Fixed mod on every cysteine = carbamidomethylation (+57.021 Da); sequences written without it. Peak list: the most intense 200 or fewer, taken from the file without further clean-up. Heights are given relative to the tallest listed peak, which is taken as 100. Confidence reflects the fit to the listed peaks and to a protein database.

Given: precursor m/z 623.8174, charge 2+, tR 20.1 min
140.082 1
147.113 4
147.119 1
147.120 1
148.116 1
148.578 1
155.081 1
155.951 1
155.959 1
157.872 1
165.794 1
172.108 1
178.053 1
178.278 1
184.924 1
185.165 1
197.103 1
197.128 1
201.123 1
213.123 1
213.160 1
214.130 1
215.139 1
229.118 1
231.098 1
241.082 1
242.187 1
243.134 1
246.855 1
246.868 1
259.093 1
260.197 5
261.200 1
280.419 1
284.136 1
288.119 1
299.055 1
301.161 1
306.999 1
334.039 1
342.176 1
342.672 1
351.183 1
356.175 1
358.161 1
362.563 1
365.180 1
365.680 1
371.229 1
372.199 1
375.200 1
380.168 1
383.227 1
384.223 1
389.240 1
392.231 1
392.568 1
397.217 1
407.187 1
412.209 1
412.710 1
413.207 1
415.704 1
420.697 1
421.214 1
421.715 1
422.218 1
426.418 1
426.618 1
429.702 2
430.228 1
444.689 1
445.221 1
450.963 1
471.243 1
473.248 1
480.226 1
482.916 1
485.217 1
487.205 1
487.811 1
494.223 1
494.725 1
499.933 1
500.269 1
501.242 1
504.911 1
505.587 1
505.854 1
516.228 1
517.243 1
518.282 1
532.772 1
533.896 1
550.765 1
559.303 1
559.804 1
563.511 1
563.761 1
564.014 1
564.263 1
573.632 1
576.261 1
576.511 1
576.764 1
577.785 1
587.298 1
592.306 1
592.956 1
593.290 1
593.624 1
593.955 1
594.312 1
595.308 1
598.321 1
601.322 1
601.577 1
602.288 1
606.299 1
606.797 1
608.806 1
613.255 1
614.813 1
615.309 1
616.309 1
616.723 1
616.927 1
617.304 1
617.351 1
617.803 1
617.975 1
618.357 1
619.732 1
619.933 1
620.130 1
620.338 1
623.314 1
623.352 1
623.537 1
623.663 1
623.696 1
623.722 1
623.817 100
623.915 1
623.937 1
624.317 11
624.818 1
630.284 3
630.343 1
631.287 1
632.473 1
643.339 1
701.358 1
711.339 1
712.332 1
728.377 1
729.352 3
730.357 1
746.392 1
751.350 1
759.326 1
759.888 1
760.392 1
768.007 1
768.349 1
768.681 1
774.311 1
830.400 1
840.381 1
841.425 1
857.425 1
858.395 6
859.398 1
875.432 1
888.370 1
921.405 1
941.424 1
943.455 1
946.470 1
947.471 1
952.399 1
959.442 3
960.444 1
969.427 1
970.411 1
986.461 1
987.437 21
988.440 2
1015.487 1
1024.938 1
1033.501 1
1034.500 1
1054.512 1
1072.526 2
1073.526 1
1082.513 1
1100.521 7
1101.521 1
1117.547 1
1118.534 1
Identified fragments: 623.817 parent++, 987.437 b9, 624.317 parent++ M+1, 1100.521 b10, 858.395 b8, 260.197 y2, 147.113 y1, 729.352 b7, 959.442 a9, 630.284 b6, 1072.526 a10, 988.440 b9 M+1, 429.702 b8++, 614.813 parent-H2O++, 494.223 b9++, 1033.501 y9, 371.229 y3-H2O, 389.240 y3, 518.282 y4, 617.351 y5, 1101.521 b10 M+1, 365.180 b7++, 501.242 b5, 259.093 EE internal, 830.400 a8, 859.398 b8 M+1, 197.103 b2-NH3, 746.392 y6, 242.187 y2-H2O, 875.432 y7, 214.130 b2, 500.269 y4-H2O, 701.358 a7, 946.470 y8, 615.309 parent-H2O++ M+1, 624.818 parent++ M+2, 241.082 EE-H2O internal, 960.444 a9 M+1, 1073.526 a10 M+1, 358.161 EEV internal, 485.217 b9-H2O++, 730.357 b7 M+1, 602.288 a6, 969.427 b9-H2O, 229.118 EV internal, 550.765 b10++, 631.287 b6 M+1, 712.332 b7-NH3, 1082.513 b10-H2O, 420.697 b8-H2O++, 970.411 b9-NH3, 1034.500 y9 M+1, 215.139 EI-CO internal, 372.199 b4, 261.200 y2 M+1, 284.136 b3-NH3, 728.377 y6-H2O, 1015.487 y9-H2O, 301.161 b3, 494.725 b9++ M+1, 711.339 b7-H2O, 231.098 EE-CO internal, 613.255 b6-NH3, 473.248 a5, 356.175 b7-H2O++, 618.357 y5 M+1, 471.243 VEEI internal, 947.471 y8 M+1, 365.680 b7++ M+1, 487.205 EEVE internal, 840.381 b8-H2O, 857.425 y7-H2O, 243.134 EI internal, 148.116 y1 M+1, 288.119 SAE internal, 201.123 EV-CO internal
Possible sequences:
1. GRSAEEVEEIK (prob. 99%)
Modifications: none; Formula: C51H87N15O21; Calculated monoisotopic mass: 1245.6201 Da; Mass error: +0.1 ppm; Explained intensity: 91%; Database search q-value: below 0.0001

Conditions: Species in the dataset: Homo sapiens and Mus musculus. Sample conditions: genotype: JMJD5 catalytically dead mutant. Proteolytic enzyme: trypsin. The fragmentation method was HCD, and the measurements were made on Orbitrap Fusion Lumos.